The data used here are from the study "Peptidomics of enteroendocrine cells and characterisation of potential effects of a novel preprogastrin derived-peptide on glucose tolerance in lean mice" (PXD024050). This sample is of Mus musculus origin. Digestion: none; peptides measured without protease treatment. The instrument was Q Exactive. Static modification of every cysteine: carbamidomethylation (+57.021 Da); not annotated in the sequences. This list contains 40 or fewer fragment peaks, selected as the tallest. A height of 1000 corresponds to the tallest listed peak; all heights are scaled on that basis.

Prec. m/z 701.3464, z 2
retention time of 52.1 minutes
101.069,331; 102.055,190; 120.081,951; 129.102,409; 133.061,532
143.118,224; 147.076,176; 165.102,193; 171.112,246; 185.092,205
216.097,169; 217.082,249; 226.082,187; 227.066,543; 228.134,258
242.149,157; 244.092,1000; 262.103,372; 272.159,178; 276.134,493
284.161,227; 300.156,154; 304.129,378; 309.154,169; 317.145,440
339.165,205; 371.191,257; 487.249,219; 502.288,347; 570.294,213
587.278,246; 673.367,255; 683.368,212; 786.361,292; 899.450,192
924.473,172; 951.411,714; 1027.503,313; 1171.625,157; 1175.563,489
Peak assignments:
- y1+, 133.061
- y2+, 262.103
- b5+, 570.294
- b7+, 786.361
- b8+, 899.450
- b10+, 1027.503
- y2-H2O+, 244.092
- IAG internal, 242.149
- GIE internal, 300.156
- EIAG internal, 371.191
- Q immonium, 101.069
- E immonium, 102.055
Peptide call: LAQQESEIAGIEN
Confidence in the match: 99%
Could also be: none
Modifications: none | Molecular formula: C58H96N16O24 | Monoisotopic mass: 1400.6783 Da | Precursor error: -0.1 ppm | Matched intensity: 31% | Backbone bonds with an ion: 6 of 12 | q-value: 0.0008 | Neutral mass: 1400.678 Da | Residues whose order the peaks leave open: L1-E5, S6-E7, A9-G10